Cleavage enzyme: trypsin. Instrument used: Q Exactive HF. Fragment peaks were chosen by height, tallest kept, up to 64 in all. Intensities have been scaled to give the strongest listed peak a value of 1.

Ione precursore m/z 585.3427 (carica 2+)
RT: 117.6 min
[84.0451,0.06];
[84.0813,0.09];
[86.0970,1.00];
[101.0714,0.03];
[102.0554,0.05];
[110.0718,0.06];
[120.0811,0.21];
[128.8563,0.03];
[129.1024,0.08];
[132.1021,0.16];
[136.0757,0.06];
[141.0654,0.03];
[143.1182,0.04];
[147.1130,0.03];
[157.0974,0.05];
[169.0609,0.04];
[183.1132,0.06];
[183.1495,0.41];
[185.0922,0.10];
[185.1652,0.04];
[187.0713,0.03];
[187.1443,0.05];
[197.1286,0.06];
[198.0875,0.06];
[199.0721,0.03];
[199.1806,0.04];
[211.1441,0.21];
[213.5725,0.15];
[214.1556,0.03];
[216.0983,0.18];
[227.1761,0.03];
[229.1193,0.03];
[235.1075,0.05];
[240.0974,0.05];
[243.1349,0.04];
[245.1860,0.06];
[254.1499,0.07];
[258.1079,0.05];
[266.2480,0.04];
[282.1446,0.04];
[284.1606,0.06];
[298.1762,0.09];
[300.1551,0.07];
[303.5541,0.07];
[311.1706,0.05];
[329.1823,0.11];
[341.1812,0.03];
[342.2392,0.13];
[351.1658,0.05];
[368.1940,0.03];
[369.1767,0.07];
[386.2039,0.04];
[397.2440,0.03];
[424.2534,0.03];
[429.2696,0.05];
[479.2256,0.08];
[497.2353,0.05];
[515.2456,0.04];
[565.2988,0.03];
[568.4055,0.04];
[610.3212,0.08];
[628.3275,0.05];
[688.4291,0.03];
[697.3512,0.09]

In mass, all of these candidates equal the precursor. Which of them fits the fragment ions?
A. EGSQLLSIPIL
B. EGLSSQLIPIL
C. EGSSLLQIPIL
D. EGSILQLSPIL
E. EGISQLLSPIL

Answer: E

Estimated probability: 99%
Peak identities: 84.0451 (immonium E-H2O), 86.0970 (immonium L/I), 101.0714 (immonium Q), 102.0554 (a1), 132.1021 (y1), 169.0609 (b2-H2O), 187.0713 (b2), 227.1761 (y2-H2O), 245.1860 (y2), 282.1446 (b3-H2O), 298.1762 (LSP internal), 300.1551 (b3), 311.1706 (ISQ-H2O internal), 329.1823 (ISQ internal), 342.2392 (y3), 369.1767 (b4-H2O), 386.2039 (GISQ internal), 429.2696 (y4), 497.2353 (b5-H2O), 515.2456 (b5), 610.3212 (b6-H2O), 628.3275 (b6)